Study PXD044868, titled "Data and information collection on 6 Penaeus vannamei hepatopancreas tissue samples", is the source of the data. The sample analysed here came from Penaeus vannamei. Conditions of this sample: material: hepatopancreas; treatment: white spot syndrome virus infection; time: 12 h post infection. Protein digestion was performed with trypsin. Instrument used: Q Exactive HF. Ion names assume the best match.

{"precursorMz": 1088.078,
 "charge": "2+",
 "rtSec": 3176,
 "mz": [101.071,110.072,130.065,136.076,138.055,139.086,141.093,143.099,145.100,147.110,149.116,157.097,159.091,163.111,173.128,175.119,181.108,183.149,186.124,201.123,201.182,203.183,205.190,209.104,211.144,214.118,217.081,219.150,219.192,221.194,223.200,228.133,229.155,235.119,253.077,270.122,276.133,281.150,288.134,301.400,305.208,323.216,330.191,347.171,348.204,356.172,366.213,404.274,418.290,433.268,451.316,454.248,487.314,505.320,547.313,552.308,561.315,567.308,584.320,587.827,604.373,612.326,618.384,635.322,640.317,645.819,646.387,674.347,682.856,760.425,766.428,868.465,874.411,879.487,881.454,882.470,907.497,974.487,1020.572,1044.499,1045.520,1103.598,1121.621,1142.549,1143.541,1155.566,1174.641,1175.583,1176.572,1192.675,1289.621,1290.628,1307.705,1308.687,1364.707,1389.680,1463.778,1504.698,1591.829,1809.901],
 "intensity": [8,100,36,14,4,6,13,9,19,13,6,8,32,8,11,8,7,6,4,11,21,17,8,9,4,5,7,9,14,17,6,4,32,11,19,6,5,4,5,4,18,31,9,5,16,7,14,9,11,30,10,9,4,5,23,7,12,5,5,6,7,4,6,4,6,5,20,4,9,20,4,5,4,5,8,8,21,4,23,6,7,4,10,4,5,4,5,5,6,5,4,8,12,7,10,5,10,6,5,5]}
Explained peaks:
mz,ion
229.155,y2
366.213,y3
584.320,y5
868.465,y8
1155.566,y11
433.268,b1
547.313,b2
646.387,b3
760.425,b4
907.497,b5
1020.572,b6
1121.621,b7
1192.675,b8
1307.705,b9
1364.707,b10
1463.778,b11
1591.829,b12
211.144,y2-H2O
348.204,y3-H2O
1103.598,b7-H2O
1174.641,b8-H2O
618.384,a3
347.171,internal-QFA
356.172,internal-FAH
101.071,imm(Q)
110.072,imm(H)
Assignment: [iTRAQ8plex]-QNVNFLTADGVQFAHPL
Probability correct: 0.99
Modified residues: an iTRAQ 8-plex tag on the N-terminus | Elemental formula: C92[13C]7H151N26[15N]O28 | Calculated mass: 2174.1427 Da | Backbone bonds with an ion: 14 of 16 | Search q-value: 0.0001 | Organism: Penaeus vannamei | Precursor neutral mass: 2174.141 Da | Termini: one end was not made by the enzyme | Stretches of unproven order: F13-A14, P16-L17